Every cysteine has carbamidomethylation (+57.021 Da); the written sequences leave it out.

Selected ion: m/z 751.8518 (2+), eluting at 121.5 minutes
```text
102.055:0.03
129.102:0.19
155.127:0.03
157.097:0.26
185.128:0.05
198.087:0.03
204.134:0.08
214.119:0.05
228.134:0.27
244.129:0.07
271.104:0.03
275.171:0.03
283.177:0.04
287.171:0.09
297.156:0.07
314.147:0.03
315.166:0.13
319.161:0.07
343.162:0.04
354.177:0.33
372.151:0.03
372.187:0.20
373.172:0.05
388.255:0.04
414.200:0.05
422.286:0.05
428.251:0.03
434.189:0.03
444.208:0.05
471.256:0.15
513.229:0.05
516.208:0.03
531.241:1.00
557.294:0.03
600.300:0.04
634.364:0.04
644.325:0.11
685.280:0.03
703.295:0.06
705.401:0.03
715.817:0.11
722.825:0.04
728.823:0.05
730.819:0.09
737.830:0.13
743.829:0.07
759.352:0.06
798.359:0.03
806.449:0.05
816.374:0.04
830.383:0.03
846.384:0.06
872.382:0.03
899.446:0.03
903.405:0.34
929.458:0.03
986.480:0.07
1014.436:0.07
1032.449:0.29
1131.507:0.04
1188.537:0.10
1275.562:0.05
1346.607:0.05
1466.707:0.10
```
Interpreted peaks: 204.134 -> y2 +GK | 319.161 -> y3 +D | 434.189 -> y4 +D | 531.241 -> y5 +P | 644.325 -> y6 +I | 759.352 -> y7 +D | 846.384 -> y8 +S | 903.405 -> y9 +G | 1032.449 -> y10 +E | 1131.507 -> y11 +V | 1188.537 -> y12 +G | 1275.562 -> y13 +S | 1346.607 -> y14 +A | 157.097 -> b1 +[Carbamyl]-L | 228.134 -> b2 +A | 315.166 -> b3 +S | 372.187 -> b4 +G | 471.256 -> b5 +V | 600.300 -> b6 +E | 513.229 -> y5-H2O | 1014.436 -> y10-H2O | 297.156 -> b3-H2O | 354.177 -> b4-H2O | 129.102 -> a1 | 287.171 -> a3 | 244.129 -> int(SGV) | 343.162 -> int(GVEG) | 373.172 -> int(SGVE) | 102.055 -> imm E
Possible sequences: {"[Carbamyl]-LASGVEGSDIPDDGK": "99%"}
Mods: carbamylation on the N-terminus
Mass error: -0.4 ppm
Matched intensity: 72%

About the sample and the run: The biological source of the sample is Homo sapiens. Conditions of this sample: material: cells; strain: 143B.TK- and its rho0 derivative (mixed); method: SILAC labelling, Q Exactive; silac mix: rho0 cells versus parental 143B.TK- cells. Proteins were subjected to digestion with trypsin. The experiment used HCD for fragmentation.